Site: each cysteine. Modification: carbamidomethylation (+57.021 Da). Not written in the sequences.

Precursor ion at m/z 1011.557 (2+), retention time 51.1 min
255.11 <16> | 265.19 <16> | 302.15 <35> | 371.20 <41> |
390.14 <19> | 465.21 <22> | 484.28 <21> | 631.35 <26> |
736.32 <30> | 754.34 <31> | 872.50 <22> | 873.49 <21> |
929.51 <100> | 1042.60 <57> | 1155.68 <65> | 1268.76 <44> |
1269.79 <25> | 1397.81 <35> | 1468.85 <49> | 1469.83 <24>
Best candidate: ATFYAAEIILGLQFLHSK
Confidence: near certain, 99%
Mods: none
Monoisotopic mass: 2021.0986 Da
Backbone bonds with an ion: 10 of 17
Protein: Protein kinase C theta type (PRKCQ, Q04759)
Taxon: Homo sapiens
Precursor neutral mass: 2021.099 Da
Order not shown by the fragments: A1-A5, L12-Q13, H16-K18
Peak annotations:
y(8): 929.51
y(10): 1155.68
y(9): 1042.60
y(13): 1468.85
y(11): 1268.76
y(3): 371.20
y(12): 1397.81
b(3)-H2O: 302.15
b(7): 754.34
b(7)-H2O: 736.32
y(5): 631.35
y(7): 872.50
b(4)-H2O: 465.21
y(4): 484.28

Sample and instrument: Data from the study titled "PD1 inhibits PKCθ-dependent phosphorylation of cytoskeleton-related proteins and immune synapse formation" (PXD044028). In terms of species, the sample is from Homo sapiens. Conditions of this sample: material: primary CD4 T cells; extract: anti-PKCθ immunoprecipitation. Protein digestion was performed with trypsin.